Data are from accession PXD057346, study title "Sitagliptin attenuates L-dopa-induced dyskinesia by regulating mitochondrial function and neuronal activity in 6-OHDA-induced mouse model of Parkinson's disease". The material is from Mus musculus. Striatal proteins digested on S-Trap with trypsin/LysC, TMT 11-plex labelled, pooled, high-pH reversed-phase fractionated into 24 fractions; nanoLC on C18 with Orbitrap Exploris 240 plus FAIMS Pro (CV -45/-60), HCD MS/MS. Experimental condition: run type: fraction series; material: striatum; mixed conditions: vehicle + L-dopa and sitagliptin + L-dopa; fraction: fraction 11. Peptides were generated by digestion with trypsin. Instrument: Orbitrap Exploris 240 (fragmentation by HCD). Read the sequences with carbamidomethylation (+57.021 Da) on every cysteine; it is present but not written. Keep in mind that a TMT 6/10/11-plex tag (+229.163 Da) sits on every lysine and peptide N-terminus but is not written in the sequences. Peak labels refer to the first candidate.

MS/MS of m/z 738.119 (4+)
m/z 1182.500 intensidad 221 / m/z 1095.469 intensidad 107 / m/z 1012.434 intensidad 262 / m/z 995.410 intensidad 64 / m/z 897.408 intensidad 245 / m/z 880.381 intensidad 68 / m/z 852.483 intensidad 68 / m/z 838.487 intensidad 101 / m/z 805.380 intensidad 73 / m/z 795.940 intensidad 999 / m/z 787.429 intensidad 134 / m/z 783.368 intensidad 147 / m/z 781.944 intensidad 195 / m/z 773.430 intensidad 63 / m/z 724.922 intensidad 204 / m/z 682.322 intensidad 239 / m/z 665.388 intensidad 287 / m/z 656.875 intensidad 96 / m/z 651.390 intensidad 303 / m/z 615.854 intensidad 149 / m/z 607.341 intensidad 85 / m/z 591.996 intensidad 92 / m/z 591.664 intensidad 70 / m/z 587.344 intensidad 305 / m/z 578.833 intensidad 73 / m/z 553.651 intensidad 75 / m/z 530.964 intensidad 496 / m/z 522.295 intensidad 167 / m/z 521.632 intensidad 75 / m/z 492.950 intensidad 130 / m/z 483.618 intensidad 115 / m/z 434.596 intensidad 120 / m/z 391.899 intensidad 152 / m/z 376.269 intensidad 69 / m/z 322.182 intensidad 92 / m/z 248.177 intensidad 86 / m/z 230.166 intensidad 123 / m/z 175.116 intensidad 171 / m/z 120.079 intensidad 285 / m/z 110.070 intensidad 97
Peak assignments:
y1 +R	175.116
y2 +F	322.182
y4 +SL	522.295
y5 +C	682.322
y6 +T	783.368
y7 +N	897.408
y8 +D	1012.434
b6++	587.344
b6+++	391.899
b7++ +G	615.854
b8++ +V	665.388
b9+++ +F	492.950
b10++ +N	795.940
b10+++	530.964
b11++ +I	852.483
y7-NH3	880.381
y8-NH3	995.410
y9-CH4SO	1095.469
y10-CH4SO	1182.500
b6-NH3++	578.833
b7-NH3++	607.341
b8-NH3++	656.875
b10-NH3++	787.429
imm(F)	120.079
whole tag	230.166
Assignment: KSVREDGVFNISM[+15.9949]DNTCSLFR - confident
PTMs: oxidation on M13
Bond coverage: 13 of 20
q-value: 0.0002
Source protein: GMP synthase [glutamine-hydrolyzing] (Gmps, Q3THK7)
Residues: 121-141
Neutral mass: 2948.447 Da
Stretches of unproven order: K1-D6, S12-M13, S18-L19